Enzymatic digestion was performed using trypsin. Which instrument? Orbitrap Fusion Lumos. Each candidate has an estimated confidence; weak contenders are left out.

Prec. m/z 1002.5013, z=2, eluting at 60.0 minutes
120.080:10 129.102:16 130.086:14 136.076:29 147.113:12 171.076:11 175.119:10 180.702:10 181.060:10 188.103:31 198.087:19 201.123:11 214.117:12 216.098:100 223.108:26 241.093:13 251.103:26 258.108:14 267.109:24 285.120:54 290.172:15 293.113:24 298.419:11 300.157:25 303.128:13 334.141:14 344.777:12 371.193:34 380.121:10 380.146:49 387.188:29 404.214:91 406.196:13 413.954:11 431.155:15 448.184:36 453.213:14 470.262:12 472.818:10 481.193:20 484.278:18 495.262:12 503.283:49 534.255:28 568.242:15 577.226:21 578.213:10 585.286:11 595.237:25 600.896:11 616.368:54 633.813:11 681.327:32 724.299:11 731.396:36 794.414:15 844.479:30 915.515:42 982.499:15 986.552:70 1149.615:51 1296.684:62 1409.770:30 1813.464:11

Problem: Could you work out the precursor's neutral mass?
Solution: 2002.988 Da, i.e. (m/z − 1.00728) × 2.

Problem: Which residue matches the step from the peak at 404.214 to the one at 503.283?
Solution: The spacing comes out at 99.069. That corresponds to valine (V), residue mass 99.068.

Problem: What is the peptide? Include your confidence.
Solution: NTSYEIFYAALDIVNE(+14.02)K, 90%

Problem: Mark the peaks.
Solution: 120.080 immonium F, 129.102 y1-18, 130.086 y1-17, 136.076 immonium Y, 147.113 y1, 188.103 a2, 198.087 b2-18, 214.117 internal VN, 216.098 b2, 223.108 internal SY-28, 251.103 internal SY, 258.108 internal NE(+14.02), 285.120 b3-18, 290.172 y2, 293.113 internal YE, 300.157 internal ALD, 303.128 b3, 371.193 internal AALD, 380.146 internal SYE, 387.188 y3-17, 404.214 y3, 406.196 internal YEI, 448.184 b4-18, 453.213 internal FYAA, 470.262 internal IVNE(+14.02), 481.193 internal TSYE, 495.262 internal IFYA, 503.283 y4, 577.226 b5-18, 578.213 b5-17, 595.237 b5, 616.368 y5, 731.396 y6, 844.479 y7, 915.515 y8, 986.552 y9, 1149.615 y10, 1296.684 y11, 1409.770 y12